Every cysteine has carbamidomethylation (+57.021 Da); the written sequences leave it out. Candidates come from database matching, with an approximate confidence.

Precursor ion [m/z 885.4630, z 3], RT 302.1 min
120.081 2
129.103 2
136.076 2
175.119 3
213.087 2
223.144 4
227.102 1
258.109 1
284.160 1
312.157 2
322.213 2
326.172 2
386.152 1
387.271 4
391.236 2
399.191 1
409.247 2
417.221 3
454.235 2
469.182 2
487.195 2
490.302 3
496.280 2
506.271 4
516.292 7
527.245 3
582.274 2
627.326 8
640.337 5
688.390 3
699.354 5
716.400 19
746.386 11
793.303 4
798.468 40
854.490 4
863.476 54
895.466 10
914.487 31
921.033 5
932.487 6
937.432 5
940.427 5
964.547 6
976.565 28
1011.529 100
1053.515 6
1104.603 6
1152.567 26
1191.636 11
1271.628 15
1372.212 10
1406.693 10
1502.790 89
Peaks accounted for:
  175.119 y1
  417.221 y3
  516.292 y4
  716.400 y6
  863.476 y7
  976.565 y8
  1104.603 y9
  1191.636 y10
  1502.790 y13
  258.109 b2
  454.235 b4
  940.427 b9
  1053.515 b10
  1152.567 b11
  213.087 internal PD
  227.102 internal EP
  312.157 internal VPD
  326.172 internal EPV
  386.152 internal PAGC
  399.191 internal PDVS
  487.195 internal PAGCT
  527.245 internal PDVSQ
  582.274 internal PVPAGC
  120.081 imm F
Match: QEPVPAGCTLVPDVSQLFTVVQNR
Probability: 99%
Molecular formula: C116H188N32O37S
Mass error: +5.2 ppm
Bond coverage: 13 of 23
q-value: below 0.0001

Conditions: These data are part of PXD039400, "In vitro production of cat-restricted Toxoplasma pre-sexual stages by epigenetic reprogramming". Species in the dataset: Homo sapiens and Toxoplasma gondii RH. The digestion used trypsin. Instrument for these spectra: Q Exactive HF.